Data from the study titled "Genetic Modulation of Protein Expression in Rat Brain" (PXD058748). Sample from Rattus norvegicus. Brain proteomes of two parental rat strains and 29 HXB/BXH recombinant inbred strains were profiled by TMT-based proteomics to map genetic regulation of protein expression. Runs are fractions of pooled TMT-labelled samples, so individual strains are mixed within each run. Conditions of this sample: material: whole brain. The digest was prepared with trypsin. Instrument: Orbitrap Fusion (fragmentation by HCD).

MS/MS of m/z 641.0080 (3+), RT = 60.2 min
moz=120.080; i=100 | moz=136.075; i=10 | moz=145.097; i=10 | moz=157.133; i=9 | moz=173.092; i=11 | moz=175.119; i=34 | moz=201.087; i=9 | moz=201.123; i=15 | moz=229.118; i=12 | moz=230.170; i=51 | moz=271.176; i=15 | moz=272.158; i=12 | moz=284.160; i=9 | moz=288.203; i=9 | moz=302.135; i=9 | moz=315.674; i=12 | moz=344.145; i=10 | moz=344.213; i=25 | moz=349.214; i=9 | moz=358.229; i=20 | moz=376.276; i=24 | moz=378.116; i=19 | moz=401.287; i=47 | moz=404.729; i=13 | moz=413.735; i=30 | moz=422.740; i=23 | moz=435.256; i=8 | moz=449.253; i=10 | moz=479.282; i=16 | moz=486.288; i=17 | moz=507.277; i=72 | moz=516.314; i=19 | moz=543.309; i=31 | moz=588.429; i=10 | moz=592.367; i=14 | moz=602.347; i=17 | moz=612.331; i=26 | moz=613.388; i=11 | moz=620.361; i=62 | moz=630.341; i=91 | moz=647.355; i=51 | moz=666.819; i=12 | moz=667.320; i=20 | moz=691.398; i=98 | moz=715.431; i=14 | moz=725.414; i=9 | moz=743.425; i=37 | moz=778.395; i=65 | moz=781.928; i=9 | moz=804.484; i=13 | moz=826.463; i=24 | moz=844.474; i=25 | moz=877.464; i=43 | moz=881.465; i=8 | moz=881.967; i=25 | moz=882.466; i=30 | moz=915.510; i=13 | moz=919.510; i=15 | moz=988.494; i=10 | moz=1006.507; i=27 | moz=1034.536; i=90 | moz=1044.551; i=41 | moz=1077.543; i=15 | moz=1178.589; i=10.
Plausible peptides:
1) (+229.16)-QQGSITAEVMMDILR (0.99)
Calculated monoisotopic mass: 1920.0012 Da; Precursor error: +0.5 ppm; Explained intensity: 51%; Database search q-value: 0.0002; Measured neutral mass: 1920.002 Da; Stretches of unproven order: none
Matched peaks: b4+ 630.34, y6+ 778.40, y5+ 647.36, cleaved tag 230.17, y3+ 401.29, y7+ 877.46, b8+ 1044.55, b5+ 743.43, y1+ 175.12, b3+ 543.31, y8+ 1006.51, b4-H2O+ 612.33, b6+ 844.47, b6-H2O+ 826.46, b1+ 358.23, y4+ 516.31, int. MMD 378.12, b2+ 486.29, a4+ 602.35, y2-NH3+ 271.18, y9+ 1077.54, int. SI 201.12, a5+ 715.43, b7+ 915.51, int. EV 229.12, int. TA 173.09, y10+ 1178.59, y8-H2O+ 988.49, int. TA-CO 145.10, int. TAE 302.14, y2+ 288.20, b5-H2O+ 725.41, int. AE 201.09